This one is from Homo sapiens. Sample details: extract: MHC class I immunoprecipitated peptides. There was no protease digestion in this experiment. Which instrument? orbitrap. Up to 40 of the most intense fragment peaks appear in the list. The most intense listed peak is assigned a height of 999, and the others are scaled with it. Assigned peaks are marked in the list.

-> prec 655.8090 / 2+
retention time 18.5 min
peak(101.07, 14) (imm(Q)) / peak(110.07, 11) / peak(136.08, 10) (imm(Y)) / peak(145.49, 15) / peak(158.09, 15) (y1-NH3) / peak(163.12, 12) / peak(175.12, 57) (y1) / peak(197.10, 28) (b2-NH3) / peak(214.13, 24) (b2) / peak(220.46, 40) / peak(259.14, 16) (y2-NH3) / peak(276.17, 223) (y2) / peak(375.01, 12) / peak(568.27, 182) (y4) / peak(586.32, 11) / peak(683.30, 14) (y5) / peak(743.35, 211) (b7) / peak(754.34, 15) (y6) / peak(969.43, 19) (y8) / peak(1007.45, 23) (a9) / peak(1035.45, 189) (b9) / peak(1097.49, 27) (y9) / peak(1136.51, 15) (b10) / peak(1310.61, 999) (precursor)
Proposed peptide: GRQSQADYETR
Reliability: firm
Other contenders: -
Modifications: none | Calculated mass: 1309.6011 Da | Precursor mass error: +1.8 ppm | Matched intensity: 95% | Cleavages seen: 7 of 10 | Taxon: Homo sapiens | Precursor neutral mass: 1309.603 Da | Residues whose order the peaks leave open: G1-R2, S4-Q5, Y8-E9